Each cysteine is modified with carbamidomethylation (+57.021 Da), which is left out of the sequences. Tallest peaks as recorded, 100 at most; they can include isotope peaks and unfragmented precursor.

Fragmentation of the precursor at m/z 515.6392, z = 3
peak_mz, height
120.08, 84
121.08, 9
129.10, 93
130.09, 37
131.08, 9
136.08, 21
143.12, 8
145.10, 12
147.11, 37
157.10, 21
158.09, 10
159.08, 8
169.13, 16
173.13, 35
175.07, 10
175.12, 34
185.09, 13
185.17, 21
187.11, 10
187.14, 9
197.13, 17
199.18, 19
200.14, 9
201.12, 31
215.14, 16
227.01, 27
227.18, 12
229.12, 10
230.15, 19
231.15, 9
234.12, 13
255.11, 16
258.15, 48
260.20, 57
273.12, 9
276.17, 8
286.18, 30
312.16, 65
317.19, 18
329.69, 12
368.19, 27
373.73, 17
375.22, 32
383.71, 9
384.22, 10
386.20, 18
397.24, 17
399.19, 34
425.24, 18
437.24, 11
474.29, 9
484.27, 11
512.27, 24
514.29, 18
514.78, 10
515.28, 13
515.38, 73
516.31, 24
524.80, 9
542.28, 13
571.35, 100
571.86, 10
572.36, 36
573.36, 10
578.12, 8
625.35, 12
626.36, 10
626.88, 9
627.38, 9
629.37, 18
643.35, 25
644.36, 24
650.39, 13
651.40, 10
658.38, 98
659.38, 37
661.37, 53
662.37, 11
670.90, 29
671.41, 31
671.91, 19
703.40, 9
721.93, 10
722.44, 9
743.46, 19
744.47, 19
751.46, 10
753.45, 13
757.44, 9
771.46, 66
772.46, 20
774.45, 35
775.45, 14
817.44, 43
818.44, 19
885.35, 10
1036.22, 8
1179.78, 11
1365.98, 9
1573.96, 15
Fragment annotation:
  120.08 F immonium
  121.08 F immonium 13C
  129.10 y1-18
  130.09 y1-17
  147.11 y1
  255.11 int(NGT-18)
  260.20 y2
  273.12 int(NGT)
  276.17 b2
  286.18 y5(2+)
  312.16 int(PVD)
  329.69 y6(2+)
  375.22 y3
  386.20 int(NGTL)
  397.24 int(LSPV)
  399.19 int(SPVD)
  425.24 int(PVDI)
  571.35 y5
  643.35 b12(2+)
  658.38 y6
  659.38 y6 13C
  661.37 b6
  662.37 b6 13C
  753.45 y7-18
  771.46 y7
  772.46 y7 13C
  774.45 b7
Candidate peptides:
#1 FKNGTLILSPVDIK - 0.99
Formula: C72H121N17O20 | Monoisotopic mass: 1543.8974 Da | Error: -1.0 ppm | Bond coverage: 8 of 13 | From protein: 40S small subunit processome assembly factor 1 (FSAF1, Q8NDD1) | Protein positions: 271-284 | Stretches of unproven order: F1-K2, N3-L6, P10-V11

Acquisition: The biological source of the sample is Homo sapiens. The digest was prepared with trypsin. Acquired on Orbitrap Exploris 480 with HCD.